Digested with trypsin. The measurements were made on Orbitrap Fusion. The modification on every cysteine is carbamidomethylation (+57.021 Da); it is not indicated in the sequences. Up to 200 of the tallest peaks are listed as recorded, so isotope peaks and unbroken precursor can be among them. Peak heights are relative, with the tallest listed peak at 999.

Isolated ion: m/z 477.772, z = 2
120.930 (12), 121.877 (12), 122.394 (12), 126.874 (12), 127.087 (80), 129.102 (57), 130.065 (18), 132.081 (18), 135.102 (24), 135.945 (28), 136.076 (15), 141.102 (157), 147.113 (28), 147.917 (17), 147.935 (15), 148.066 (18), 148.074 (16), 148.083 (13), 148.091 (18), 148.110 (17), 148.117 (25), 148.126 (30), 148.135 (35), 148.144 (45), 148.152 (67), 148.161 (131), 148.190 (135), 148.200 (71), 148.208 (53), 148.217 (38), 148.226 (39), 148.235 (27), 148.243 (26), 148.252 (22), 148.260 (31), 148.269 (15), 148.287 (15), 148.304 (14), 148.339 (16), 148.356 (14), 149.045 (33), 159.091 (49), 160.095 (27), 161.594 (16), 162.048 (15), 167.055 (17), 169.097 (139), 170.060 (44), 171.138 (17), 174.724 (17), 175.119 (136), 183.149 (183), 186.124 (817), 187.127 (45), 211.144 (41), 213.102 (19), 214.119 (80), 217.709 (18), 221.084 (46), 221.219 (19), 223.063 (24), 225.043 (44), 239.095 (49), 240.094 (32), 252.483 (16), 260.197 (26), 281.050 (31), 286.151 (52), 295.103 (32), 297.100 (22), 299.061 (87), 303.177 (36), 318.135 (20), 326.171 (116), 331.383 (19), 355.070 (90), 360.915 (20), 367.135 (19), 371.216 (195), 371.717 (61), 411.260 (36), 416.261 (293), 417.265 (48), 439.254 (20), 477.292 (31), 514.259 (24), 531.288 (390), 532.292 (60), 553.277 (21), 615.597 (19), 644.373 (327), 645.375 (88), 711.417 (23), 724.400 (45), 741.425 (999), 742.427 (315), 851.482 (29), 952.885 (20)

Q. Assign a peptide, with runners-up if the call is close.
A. NVPLDIQR
Assignment confidence: almost certain, 99%
Other contenders: -

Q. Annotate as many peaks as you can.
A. 175.119 -> y(1)+ | 183.149 -> int. PL-CO | 186.124 -> a(2)+ | 187.127 -> a(2)+ iso1 | 211.144 -> int. PL | 214.119 -> b(2)+ | 286.151 -> y(2)-NH3+ | 303.177 -> y(2)+ | 326.171 -> int. PLD | 371.216 -> y(6)++ | 371.717 -> y(6)++ iso1 | 416.261 -> y(3)+ | 417.265 -> y(3)+ iso1 | 439.254 -> int. PLDI | 514.259 -> y(4)-NH3+ | 531.288 -> y(4)+ | 532.292 -> y(4)+ iso1 | 644.373 -> y(5)+ | 645.375 -> y(5)+ iso1 | 724.400 -> y(6)-NH3+ | 741.425 -> y(6)+ | 742.427 -> y(6)+ iso1

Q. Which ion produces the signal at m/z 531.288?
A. m/z 531.288: y(4)+, the last 4 residues (DIQR), charge 1+.

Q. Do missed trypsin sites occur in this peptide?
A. Count: 0.

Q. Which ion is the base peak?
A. For m/z 741.425, the assignment is y(6)+: the last 6 residues (PLDIQR), charge 1+.